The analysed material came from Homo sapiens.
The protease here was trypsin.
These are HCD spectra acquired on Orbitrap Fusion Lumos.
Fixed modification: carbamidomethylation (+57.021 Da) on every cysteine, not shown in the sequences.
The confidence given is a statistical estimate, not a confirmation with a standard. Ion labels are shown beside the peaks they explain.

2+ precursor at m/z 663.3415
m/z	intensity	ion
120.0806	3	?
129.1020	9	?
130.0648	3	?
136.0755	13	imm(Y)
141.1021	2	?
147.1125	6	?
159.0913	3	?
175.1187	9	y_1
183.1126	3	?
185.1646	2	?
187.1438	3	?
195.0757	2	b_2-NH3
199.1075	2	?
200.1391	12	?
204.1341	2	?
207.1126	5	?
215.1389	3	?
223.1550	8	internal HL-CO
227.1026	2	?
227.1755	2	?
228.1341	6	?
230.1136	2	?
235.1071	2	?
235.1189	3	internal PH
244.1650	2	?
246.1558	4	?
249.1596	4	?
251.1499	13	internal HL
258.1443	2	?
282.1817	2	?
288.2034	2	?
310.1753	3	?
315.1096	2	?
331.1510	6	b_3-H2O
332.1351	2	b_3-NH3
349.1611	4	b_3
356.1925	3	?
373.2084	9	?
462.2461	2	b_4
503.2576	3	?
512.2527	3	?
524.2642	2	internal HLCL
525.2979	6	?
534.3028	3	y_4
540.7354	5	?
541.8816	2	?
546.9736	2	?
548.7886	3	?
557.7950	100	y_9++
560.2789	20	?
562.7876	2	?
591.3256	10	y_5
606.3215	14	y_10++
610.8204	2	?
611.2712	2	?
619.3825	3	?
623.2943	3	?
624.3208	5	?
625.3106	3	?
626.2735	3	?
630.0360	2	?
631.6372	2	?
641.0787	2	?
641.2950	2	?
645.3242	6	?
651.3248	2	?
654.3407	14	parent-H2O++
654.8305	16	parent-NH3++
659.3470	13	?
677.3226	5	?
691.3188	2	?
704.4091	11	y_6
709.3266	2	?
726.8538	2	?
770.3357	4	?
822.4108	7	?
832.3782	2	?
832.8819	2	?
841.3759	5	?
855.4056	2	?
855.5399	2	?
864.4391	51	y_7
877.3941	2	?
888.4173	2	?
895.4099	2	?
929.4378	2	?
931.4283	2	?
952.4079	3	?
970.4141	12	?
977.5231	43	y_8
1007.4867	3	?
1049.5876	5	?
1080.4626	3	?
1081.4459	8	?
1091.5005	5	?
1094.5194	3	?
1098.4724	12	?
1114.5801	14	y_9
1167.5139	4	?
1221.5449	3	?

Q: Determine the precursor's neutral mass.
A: Subtract 1.00728 from the m/z and multiply the result by 2: 1324.668 Da.

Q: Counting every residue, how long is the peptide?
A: Residues: 11.

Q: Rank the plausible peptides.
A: NPHLCLGPYVR
How sure: confident, 99%

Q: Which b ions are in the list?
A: b3 and b4.

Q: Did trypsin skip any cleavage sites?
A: The peptide contains none.

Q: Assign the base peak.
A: The peak at m/z 557.7950 is the ion y_9++, which here means the last 9 residues (HLCLGPYVR), charge 2+.